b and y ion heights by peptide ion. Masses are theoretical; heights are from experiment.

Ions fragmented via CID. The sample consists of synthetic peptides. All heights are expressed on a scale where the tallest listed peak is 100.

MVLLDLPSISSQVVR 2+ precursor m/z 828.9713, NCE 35
1. 344.200|5% = b3
2. 457.284|4% = b4
3. 501.314|2% = y4
4. 572.311|17% = b5
5. 588.346|5% = y5
6. 657.375|6% = y12 2+
7. 675.378|17% = y6
8. 685.395|34% = b6
9. 713.917|10% = y13 2+
10. 782.448|2% = b7
11. 788.462|3% = y7
12. 869.480|2% = b8
13. 875.495|3% = y8
14. 972.547|100% = y9
15. 982.564|8% = b9
16. 1069.596|3% = b10
17. 1085.631|14% = y10
18. 1200.658|19% = y11
19. 1284.687|1% = b12
20. 1313.742|5% = y12
21. 1383.755|2% = b13
22. 1426.826|2% = y13
23. 1482.824|2% = b14

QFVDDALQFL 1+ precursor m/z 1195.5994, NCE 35
1. 375.203|3% = b3
2. 407.229|3% = y3
3. 490.230|3% = b4
4. 520.313|3% = y4
5. 605.257|7% = b5
6. 676.294|14% = b6
7. 706.377|3% = y6
8. 789.378|41% = b7
9. 821.404|5% = y7
10. 917.436|74% = b8
11. 920.472|5% = y8
12. 1064.505|100% = b9

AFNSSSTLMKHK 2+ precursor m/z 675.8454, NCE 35
1. 219.113|9% = b2
2. 284.172|32% = y2
3. 333.156|9% = b3
4. 379.223|3% = y6 2+
5. 412.267|18% = y3
6. 420.188|12% = b4
7. 466.255|6% = y8 2+
8. 507.220|6% = b5
9. 509.771|9% = y9 2+
10. 543.307|32% = y4
11. 566.793|100% = y10 2+
12. 594.252|12% = b6
13. 602.793|21% = b11 2+
14. 640.327|26% = y11 2+
15. 656.391|21% = y5
16. 695.299|3% = b7
17. 757.439|21% = y6
18. 808.384|12% = b8
19. 844.471|50% = y7
20. 931.503|47% = y8
21. 939.424|18% = b9
22. 1018.535|38% = y9
23. 1067.519|15% = b10
24. 1132.578|35% = y10
25. 1204.578|6% = b11

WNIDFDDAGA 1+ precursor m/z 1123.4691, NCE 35
1. 529.241|7% = b4
2. 595.236|7% = y6
3. 676.309|13% = b5
4. 710.263|9% = y7
5. 791.336|29% = b6
6. 823.347|17% = y8
7. 906.363|34% = b7
8. 937.390|3% = y9
9. 977.400|100% = b8
10. 1034.421|37% = b9

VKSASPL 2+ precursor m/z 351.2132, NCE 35
1. 132.102|2% = y1
2. 228.171|31% = b2
3. 229.155|100% = y2
4. 285.666|51% = b6 2+
5. 315.203|9% = b3
6. 316.187|41% = y3
7. 386.240|23% = b4
8. 387.224|4% = y4
9. 473.272|54% = b5
10. 474.256|35% = y5
11. 570.325|11% = b6
12. 602.351|23% = y6

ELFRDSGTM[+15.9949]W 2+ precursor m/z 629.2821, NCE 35
1. 205.097|34% = y1
2. 243.134|6% = b2
3. 352.133|38% = y2
4. 390.202|2% = b3
5. 453.180|12% = y3
6. 453.719|4% = b8 2+
7. 508.219|8% = y8 2+
8. 510.202|14% = y4
9. 527.237|100% = b9 2+
10. 546.303|12% = b4
11. 564.761|5% = y9 2+
12. 597.234|64% = y5
13. 661.330|14% = b5
14. 712.261|9% = y6
15. 748.362|21% = b6
16. 805.384|12% = b7
17. 868.362|14% = y7
18. 906.432|29% = b8
19. 1015.430|18% = y8
20. 1053.467|72% = b9
21. 1128.514|17% = y9

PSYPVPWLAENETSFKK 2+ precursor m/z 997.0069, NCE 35
1. 348.155|5% = b3
2. 445.208|4% = b4
3. 509.308|2% = y4
4. 527.264|2% = y9 2+
5. 544.277|16% = b5
6. 610.356|4% = y5
7. 676.846|1% = y11 2+
8. 725.372|50% = y12 2+
9. 739.398|1% = y6
10. 774.906|2% = y13 2+
11. 823.433|55% = y14 2+
12. 827.409|3% = b7
13. 853.441|7% = y7
14. 904.965|38% = y15 2+
15. 923.954|2% = b16 2+
16. 940.493|7% = b8
17. 948.481|5% = y16 2+
18. 982.484|7% = y8
19. 1011.530|2% = b9
20. 1053.521|20% = y9
21. 1140.572|3% = b10
22. 1166.605|13% = y10
23. 1352.684|4% = y11
24. 1383.658|2% = b12
25. 1449.737|100% = y12
26. 1548.806|4% = y13
27. 1645.858|19% = y14
28. 1718.806|2% = b15
29. 1846.901|2% = b16

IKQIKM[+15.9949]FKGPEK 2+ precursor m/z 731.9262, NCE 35
1. 242.186|15% = b2
2. 370.245|31% = b3
3. 430.230|69% = y4
4. 483.329|23% = b4
5. 558.325|15% = y5
6. 594.352|23% = b10 2+
7. 611.424|77% = b5
8. 658.873|100% = b11 2+
9. 675.384|46% = y11 2+
10. 705.393|31% = y6
11. 852.428|38% = y7
12. 905.528|15% = b7
13. 980.523|31% = y8
14. 1033.623|62% = b8
15. 1093.607|31% = y9
16. 1221.666|15% = y10